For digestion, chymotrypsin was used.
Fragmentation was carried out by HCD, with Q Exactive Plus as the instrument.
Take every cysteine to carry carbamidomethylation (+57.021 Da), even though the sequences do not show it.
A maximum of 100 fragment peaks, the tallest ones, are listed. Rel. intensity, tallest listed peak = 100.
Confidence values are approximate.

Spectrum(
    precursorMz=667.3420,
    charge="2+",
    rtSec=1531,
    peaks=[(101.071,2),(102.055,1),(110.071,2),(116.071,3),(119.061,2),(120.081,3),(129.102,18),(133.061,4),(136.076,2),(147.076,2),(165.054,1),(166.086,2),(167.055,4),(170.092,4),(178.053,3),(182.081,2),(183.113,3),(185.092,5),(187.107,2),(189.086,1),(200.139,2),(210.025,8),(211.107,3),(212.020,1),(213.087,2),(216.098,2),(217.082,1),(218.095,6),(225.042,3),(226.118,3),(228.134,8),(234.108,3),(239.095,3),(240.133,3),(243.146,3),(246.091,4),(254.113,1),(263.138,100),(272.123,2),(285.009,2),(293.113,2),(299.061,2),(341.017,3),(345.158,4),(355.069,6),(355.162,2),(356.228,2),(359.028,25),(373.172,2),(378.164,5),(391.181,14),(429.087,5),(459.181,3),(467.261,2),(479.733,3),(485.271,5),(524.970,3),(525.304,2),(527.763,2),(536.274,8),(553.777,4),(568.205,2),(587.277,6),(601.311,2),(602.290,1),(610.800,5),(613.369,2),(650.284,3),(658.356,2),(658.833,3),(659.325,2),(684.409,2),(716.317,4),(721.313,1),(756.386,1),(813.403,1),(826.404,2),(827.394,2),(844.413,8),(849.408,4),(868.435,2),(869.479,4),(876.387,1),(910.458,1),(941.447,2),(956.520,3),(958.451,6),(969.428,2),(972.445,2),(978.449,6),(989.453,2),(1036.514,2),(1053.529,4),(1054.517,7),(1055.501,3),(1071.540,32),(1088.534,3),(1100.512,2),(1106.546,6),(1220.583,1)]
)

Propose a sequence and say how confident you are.
INKEKAGQSDPF
Assignment confidence: 99%
Not ruled out: n/a

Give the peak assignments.
101.071 imm. Q; 102.055 imm. E; 120.081 imm. F; 166.086 y1; 185.092 int. DP-CO; 200.139 a2; 211.107 b2-NH3; 213.087 int. DP; 216.098 int. QS; 228.134 b2; 243.146 int. NK; 263.138 y2; 356.228 b3; 378.164 y3; 467.261 b4-H2O; 485.271 b4; 527.763 b10-NH3++; 536.274 b10++; 553.777 y10++; 602.290 y11-NH3++; 610.800 y11++; 613.369 b5; 684.409 b6; 721.313 y7; 849.408 y8; 869.479 b8; 956.520 b9; 978.449 y9; 1053.529 b10-H2O; 1054.517 b10-NH3; 1071.540 b10; 1088.534 y10-H2O; 1106.546 y10; 1220.583 y11

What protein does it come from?
NAD-dependent protein deacetylase sirtuin-2 (SIRT2, Q8IXJ6), residues 285 to 296.

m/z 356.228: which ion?
Peak m/z 356.228 -> b3: the first 3 residues (INK), charge 1+.

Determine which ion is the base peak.
m/z 263.138 corresponds to y2, i.e. the last 2 residues (PF), charge 1+.